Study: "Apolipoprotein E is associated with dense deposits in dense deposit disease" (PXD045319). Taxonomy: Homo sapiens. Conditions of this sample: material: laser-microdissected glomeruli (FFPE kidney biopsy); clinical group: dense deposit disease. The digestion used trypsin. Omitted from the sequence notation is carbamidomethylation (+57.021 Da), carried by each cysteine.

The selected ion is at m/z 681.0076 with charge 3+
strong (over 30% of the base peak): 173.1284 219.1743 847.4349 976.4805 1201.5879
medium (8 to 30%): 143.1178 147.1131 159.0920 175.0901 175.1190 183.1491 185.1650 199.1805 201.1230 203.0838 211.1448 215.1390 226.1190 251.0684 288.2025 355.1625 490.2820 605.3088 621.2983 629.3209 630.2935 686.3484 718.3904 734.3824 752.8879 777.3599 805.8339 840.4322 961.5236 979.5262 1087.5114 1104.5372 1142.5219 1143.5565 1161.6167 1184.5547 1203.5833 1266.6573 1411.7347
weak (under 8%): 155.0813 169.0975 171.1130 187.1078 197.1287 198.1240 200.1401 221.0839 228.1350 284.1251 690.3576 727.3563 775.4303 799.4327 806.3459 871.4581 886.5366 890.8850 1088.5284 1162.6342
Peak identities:
- 143.1178: internal GL-CO
- 171.1130: internal GL
- 175.0901: a2
- 175.1190: y1
- 183.1491: internal PL-CO
- 198.1240: internal PQ-CO
- 203.0838: b2
- 211.1448: internal PL
- 226.1190: internal PQ
- 228.1350: internal GLG
- 284.1251: internal GQ(deam)P
- 288.2025: y2
- 355.1625: internal PQE
- 490.2820: y4
- 605.3088: y5
- 630.2935: b7
- 718.3904: y6
- 840.4322: b9
- 847.4349: y7
- 976.4805: y8
- 1087.5114: y9-NH3
- 1104.5372: y9
- 1184.5547: y10-NH3
- 1201.5879: y10
- 1411.7347: y12
Best match: AMAGLGQ(deam)PLPQEELDAMIR, 0.90
Modified residues: deamidation on Q7 | Formula: C87H145N23O29S2 | Monoisotopic mass: 2040.0020 Da | Precursor error: -0.5 ppm | Cleavages seen: 11 of 18 | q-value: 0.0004 | Species: Homo sapiens | Residues whose order the peaks leave open: A1-M2, A3-Q7, P8-L9, A16-M17